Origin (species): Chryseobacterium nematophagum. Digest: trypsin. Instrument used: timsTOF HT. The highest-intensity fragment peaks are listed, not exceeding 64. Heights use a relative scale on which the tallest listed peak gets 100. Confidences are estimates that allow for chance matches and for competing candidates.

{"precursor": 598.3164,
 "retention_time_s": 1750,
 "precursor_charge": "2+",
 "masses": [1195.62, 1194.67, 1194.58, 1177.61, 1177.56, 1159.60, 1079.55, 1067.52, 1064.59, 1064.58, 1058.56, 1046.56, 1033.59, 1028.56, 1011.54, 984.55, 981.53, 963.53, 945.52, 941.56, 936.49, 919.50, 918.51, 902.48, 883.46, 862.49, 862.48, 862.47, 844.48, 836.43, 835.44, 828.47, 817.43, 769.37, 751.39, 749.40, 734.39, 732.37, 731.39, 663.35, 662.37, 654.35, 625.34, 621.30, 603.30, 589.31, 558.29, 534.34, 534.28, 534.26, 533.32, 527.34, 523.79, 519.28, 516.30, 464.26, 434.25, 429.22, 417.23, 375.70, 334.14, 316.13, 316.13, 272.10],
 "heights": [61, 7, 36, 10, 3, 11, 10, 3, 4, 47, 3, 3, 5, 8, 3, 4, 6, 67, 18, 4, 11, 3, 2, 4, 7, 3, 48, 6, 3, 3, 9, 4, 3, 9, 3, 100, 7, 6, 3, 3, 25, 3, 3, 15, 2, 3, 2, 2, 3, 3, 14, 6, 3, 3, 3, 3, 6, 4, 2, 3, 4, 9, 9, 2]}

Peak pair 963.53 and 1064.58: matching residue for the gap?
Gap 101.05: threonine (T), residue mass 101.05.

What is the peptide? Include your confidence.
MTTLSEVMRK
Certainty: secure, 99%

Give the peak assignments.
[(316.13, "b3-H2O"), (334.14, "b3"), (417.23, "y3-NH3"), (429.22, "b4-H2O"), (434.25, "y3"), (516.30, "y4-NH3"), (523.79, "y9-H2O++"), (533.32, "y4"), (534.26, "b5"), (589.31, "prec-H2O++"), (662.37, "y5"), (731.39, "y6-H2O"), (732.37, "y6-NH3"), (749.40, "y6"), (862.48, "y7"), (945.52, "y8-H2O"), (963.53, "y8"), (1046.56, "y9-H2O"), (1064.58, "y9"), (1195.62, "prec")]

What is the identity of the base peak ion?
The ion at m/z 749.40 is y6, corresponding to the last 6 residues (SEVMRK), charge 1+.

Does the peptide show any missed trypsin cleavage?
1, C-terminal to R9.

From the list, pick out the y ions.
y3, y4, y5, y6, y7, y8 and y9.